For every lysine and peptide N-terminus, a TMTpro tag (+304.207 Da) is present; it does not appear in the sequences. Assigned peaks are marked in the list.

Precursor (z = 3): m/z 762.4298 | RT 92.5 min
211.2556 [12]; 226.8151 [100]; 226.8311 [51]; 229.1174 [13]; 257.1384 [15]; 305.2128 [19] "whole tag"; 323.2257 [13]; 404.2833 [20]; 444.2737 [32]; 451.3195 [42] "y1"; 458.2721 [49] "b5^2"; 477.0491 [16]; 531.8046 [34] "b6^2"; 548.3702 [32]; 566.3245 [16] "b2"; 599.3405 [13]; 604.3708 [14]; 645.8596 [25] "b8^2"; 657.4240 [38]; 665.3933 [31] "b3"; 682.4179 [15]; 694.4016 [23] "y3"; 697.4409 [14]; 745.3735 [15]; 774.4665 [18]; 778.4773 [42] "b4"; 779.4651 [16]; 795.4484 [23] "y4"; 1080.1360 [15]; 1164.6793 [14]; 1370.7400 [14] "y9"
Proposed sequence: W(kyn)AVIHFIDSITENK, fairly confident, 90%
Modifications: oxidation to kynurenine on W1 | Formula: C93[13C]14H167N21[15N]4O29 | Precursor error: -1.6 ppm | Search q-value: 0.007 | Source protein: Cytochrome c domain-containing protein (Bd0284, Q6MR17) | Protein's organism: Bdellovibrio bacteriovorus | Order taken from the database: W1-A2, I7-D8, S9-I10, E12-N13

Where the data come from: Enzyme: trypsin. Instrument | Orbitrap Fusion Lumos.